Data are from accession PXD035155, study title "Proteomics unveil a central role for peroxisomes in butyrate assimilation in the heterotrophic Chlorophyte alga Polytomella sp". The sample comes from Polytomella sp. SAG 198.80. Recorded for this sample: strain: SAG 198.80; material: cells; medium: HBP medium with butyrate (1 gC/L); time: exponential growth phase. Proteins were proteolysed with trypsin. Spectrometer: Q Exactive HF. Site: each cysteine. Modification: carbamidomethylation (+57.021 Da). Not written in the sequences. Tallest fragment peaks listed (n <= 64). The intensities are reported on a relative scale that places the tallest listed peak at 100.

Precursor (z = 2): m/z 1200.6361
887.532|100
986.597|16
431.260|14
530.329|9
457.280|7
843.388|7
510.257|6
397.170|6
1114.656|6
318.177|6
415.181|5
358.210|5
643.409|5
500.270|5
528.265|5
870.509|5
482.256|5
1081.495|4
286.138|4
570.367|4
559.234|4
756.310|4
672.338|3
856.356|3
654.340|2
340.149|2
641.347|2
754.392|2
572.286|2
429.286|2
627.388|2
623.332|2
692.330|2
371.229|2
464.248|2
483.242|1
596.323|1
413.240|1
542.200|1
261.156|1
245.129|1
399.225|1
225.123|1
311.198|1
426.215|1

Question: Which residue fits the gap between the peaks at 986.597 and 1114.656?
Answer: The distance between the peaks is 128.059, which fits the residue mass of glutamine (Q), 128.059.

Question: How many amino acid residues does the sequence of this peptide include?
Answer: 22 residues in total.

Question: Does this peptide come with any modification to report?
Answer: The answer is no.

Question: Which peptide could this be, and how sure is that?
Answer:
  ELDGLLSDENLSQVPFLVLGNK (0.99)

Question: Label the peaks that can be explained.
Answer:
| m/z | ion |
|---|---|
| 261.156 | y2 +NK |
| 318.177 | y3 +G |
| 431.260 | y4 +L |
| 530.329 | y5 +V |
| 643.409 | y6 +L |
| 887.532 | y8 +PF |
| 986.597 | y9 +V |
| 1114.656 | y10 +Q |
| 415.181 | b4 |
| 528.265 | b5 +L |
| 641.347 | b6 +L |
| 870.509 | y8-17 |
| 225.123 | b2-18 |
| 340.149 | b3-18 |
| 397.170 | b4-18 |
| 510.257 | b5-18 |
| 623.332 | b6-18 |
| 500.270 | a5 |
| 245.129 | internal PF |
| 286.138 | internal LDG |
| 358.210 | internal PFL |
| 371.229 | internal GLLS |
| 399.225 | internal LDGL |
| 457.280 | internal VPFL |
| 570.367 | internal PFLVL |
| 627.388 | internal PFLVLG |

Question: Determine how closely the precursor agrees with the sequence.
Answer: Expected m/z 1200.6365; deviation -0.3 ppm.

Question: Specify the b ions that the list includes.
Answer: b4, b5 and b6.